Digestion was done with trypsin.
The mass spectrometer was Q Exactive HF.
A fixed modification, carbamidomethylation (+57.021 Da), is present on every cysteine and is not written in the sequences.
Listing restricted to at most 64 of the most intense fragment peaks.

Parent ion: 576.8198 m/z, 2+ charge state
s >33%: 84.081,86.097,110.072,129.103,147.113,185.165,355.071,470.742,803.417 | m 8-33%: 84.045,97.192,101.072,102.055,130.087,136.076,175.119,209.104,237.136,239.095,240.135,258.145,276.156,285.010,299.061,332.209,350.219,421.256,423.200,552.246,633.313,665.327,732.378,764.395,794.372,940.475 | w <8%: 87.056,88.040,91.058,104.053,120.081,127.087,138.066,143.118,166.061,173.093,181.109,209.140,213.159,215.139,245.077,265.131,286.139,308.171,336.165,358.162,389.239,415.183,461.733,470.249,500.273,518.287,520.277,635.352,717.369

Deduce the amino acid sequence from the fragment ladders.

The precursor sits at m/z 576.8198 with charge 2+, so the neutral mass is 1151.625 Da.

y series (read from the C-terminus; start 19.018, water plus a proton):
y1 147.113: +128.095 = K
y2 276.156: +129.043 = E
y3 389.239: +113.083 = L/I
y4 518.287: +129.048 = E
y5 633.313: +115.026 = perhaps D
y6 732.378: +99.065 = V
y7 803.417: +71.039 = A
y8 940.475: +137.058 = H
Remaining mass between the last y ion and MH+: 212.16 = tentatively L/I + V, order unknown

b series | from N-terminus | start H+ (1.007):
b2 213.159: +212.152 = tentatively L/I + V, order unknown
b3 350.219: +137.060 = H
b4 421.256: +71.037 = A
b6 635.352: +214.096 = tentatively D + V, order unknown
b7 764.395: +129.043 = E
From the final b ion to the whole peptide (MH+ minus water): 370.23 = an unread stretch

Combined: [212.152 Da]HAV[115.026 Da]ELEK. These steps give only the mass of each gap. Each L may be isoleucine.

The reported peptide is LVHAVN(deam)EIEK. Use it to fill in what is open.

Gap 212.152 -> LV (212.152)
Gap 115.026 -> N(deam) (115.027)
Total: 1151.619 Da calculated, 1151.625 Da from the precursor.

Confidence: very high, 99%
Fragment ions: 84.045 imm E-H2O, 84.081 imm K-NH3, 86.097 imm L/I, 102.055 imm E, 110.072 imm H, 129.103 y1-H2O, 130.087 y1-NH3, 147.113 y1, 181.109 int HA-CO, 185.165 a2, 209.104 int HA, 209.140 int VH-CO, 213.159 b2, 237.136 int VH, 245.077 int N(deam)E, 258.145 y2-H2O, 276.156 y2, 286.139 int AVN(deam), 308.171 int VHA, 332.209 b3-H2O, 350.219 b3, 358.162 int N(deam)EI, 389.239 y3, 415.183 int AVN(deam)E, 421.256 b4, 423.200 int HAVN(deam), 461.733 y8-H2O²⁺, 470.742 y8²⁺, 500.273 y4-H2O, 518.287 y4, 520.277 y9²⁺, 633.313 y5, 635.352 b6, 732.378 y6, 764.395 b7, 803.417 y7, 940.475 y8